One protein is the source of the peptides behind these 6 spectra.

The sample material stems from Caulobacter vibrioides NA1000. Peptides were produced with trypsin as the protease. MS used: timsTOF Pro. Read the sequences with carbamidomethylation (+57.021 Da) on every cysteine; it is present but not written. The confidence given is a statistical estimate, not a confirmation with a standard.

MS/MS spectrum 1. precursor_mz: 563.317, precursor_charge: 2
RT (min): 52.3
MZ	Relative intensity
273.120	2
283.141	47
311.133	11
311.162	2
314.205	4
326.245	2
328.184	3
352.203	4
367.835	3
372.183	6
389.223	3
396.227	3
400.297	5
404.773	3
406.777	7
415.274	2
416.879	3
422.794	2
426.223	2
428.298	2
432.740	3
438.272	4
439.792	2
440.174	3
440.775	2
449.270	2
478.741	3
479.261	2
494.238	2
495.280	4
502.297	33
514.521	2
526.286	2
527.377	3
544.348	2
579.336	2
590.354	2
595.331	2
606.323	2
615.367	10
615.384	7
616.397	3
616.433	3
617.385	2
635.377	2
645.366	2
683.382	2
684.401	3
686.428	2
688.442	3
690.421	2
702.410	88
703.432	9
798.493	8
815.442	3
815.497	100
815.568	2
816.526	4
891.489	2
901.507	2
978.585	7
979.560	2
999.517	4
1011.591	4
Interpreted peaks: y4 = 502.297 | y5 +L = 615.384 | y6 +S = 702.410 | y7 +L = 815.497 | b2 +FY = 311.133 | y2-NH3 = 273.120 | y3-NH3 = 372.183 | y6-H2O = 684.401 | b5-H2O = 606.323 | a2 = 283.141 | a3 = 396.227 | internal LSL = 314.205 | internal LLV = 326.245 | internal LVD = 328.184
Sequence: FYLSLLVDR
Match confidence: secure

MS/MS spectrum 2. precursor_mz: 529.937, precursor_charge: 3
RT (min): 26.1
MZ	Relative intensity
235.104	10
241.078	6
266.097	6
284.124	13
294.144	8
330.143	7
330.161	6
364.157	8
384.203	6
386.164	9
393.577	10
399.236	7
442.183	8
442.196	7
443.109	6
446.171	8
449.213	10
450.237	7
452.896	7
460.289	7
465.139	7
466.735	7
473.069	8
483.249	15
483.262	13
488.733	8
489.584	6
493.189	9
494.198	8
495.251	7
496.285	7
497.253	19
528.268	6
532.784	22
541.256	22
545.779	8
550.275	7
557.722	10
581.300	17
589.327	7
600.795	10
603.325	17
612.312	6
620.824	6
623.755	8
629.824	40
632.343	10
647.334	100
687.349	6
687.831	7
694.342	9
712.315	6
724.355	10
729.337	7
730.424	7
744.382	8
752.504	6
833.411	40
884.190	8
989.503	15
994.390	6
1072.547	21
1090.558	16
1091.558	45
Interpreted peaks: y4 = 550.275 | y5 +P = 647.334 | y6 +W = 833.411 | y8 +GV = 989.503 | y8^2+ = 495.251 | y9 +T = 1090.558 | y9^2+ = 545.779 | y10^2+ +A = 581.300 | y11^2+ +P = 629.824 | y12^2+ +D = 687.349 | b3 +TID = 330.161 | y9-H2O = 1072.547 | y11-H2O^2+ = 620.824 | internal DPA = 284.124 | internal PATGVW = 612.312
Sequence: TIDPATGVWPTHHR
Match confidence: secure

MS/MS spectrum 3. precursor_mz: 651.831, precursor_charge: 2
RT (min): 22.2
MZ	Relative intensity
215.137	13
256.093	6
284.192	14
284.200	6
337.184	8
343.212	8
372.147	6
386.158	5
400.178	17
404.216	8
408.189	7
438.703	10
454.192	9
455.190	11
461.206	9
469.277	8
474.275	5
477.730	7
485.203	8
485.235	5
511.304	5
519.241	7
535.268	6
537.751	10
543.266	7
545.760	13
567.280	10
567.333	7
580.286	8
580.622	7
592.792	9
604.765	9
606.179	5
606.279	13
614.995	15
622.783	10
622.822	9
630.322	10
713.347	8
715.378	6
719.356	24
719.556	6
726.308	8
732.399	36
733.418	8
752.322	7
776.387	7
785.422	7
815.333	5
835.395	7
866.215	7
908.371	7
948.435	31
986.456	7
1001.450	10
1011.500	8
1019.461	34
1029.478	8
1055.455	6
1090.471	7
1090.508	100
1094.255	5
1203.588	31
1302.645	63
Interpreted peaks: y4 = 404.216 | y5 +D = 519.241 | y6 +S = 606.279 | y7 +L = 719.356 | y9 +ND = 948.435 | y10 +A = 1019.461 | y11 +A = 1090.508 | y11^2+ = 545.760 | y12 +I = 1203.588 | b3 +VIA = 284.200 | b5 +AN = 469.277 | y10-H2O = 1001.450 | b6-NH3 = 567.280
Sequence: VIAANDLSDGAEK
Match confidence: secure

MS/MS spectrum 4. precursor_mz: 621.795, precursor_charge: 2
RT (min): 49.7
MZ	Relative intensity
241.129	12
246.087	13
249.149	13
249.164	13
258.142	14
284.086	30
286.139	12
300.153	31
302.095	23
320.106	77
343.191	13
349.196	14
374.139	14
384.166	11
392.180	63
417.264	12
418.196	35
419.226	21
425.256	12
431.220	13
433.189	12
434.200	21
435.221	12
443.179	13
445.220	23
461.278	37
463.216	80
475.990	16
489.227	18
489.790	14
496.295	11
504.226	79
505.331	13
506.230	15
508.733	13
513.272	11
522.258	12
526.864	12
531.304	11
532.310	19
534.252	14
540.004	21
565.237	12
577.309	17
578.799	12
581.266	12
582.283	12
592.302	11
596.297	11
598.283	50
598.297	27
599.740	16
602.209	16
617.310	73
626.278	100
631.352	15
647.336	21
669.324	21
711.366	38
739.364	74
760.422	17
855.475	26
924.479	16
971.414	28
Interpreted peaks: y3 +DGE = 320.106 | y4 +L = 433.189 | y5 +A = 504.226 | y6 +I = 617.310 | b3 +YDL = 392.180 | b4 +A = 463.216 | b5 +Y = 626.278 | b6 +I = 739.364 | y3-H2O = 302.095 | a4 = 435.221 | a5 = 598.283 | a6 = 711.366 | internal LDG = 286.139 | internal DLA = 300.153 | internal AYIA = 419.226
Sequence: YDLAYIALDGE
Match confidence: secure

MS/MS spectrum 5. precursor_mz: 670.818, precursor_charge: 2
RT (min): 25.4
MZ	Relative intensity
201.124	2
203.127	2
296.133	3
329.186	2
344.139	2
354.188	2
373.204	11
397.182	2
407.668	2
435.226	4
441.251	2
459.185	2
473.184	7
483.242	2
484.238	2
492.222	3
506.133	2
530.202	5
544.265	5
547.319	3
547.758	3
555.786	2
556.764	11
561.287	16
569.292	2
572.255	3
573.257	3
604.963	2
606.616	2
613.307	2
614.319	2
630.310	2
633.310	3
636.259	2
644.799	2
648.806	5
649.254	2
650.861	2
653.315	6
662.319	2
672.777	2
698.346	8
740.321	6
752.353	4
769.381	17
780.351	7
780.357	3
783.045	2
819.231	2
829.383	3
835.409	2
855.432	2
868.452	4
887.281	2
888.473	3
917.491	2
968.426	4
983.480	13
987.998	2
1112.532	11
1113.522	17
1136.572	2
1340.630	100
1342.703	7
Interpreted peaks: y3 +PEK = 373.204 | y5 +ST = 561.287 | y6 +H = 698.346 | y7 +A = 769.381 | y8 +V = 868.452 | y9 +D = 983.480 | y10 +E = 1112.532 | y10^2+ = 556.764 | y11^2+ +I = 613.307 | b4 = 473.184 | b5 +V = 572.255 | b7 +AH = 780.351 | b9 +ST = 968.426 | y5-NH3 = 544.265 | y7-NH3 = 752.353 | y9-H2O^2+ = 483.242 | y10-H2O^2+ = 547.758 | a2 = 201.124 | prec = 1340.630 | internal AHS = 296.133 | internal AHST = 397.182
Sequence: DIEDVAHSTPEK
Match confidence: secure

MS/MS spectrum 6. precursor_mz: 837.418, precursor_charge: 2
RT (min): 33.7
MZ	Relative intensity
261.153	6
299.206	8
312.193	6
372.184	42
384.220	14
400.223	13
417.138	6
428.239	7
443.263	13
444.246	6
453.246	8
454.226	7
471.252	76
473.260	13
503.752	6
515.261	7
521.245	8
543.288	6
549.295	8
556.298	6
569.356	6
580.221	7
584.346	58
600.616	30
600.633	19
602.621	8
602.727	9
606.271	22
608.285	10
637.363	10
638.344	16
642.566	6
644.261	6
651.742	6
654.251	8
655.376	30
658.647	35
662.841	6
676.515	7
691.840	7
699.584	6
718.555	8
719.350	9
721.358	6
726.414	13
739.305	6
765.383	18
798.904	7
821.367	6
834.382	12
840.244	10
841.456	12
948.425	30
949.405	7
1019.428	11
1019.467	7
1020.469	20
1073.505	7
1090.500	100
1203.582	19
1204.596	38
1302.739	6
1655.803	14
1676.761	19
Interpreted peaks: y6 = 606.271 | y7 +L = 719.350 | y8 +D = 834.382 | y9 +N = 948.425 | y10 +A = 1019.467 | y11 +A = 1090.500 | y12 +I = 1203.582 | y15^2+ +LNV = 765.383 | b4 = 372.184 | b5 +V = 471.252 | b6 +I = 584.346 | b7 +A = 655.376 | b8 +A = 726.414 | b5-H2O = 453.246 | b5-NH3 = 454.226 | b7-H2O = 637.363 | b7-NH3 = 638.344 | a5 = 443.263 | internal GLNV = 384.220
Sequence: SGLNVIAANDLSDGAEK
Match confidence: secure

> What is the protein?
Succinate--CoA ligase [ADP-forming] subunit beta (sucC, B8GYZ1).

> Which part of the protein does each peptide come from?
FYLSLLVDR (118-126), DIEDVAHSTPEK (142-153), TIDPATGVWPTHHR (158-171), YDLAYIALDGE (258-268), SGLNVIAANDLSDGAEK (374-390), VIAANDLSDGAEK (378-390).

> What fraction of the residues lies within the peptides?
The peptides cover 63 of the 399 residues, i.e. 16%.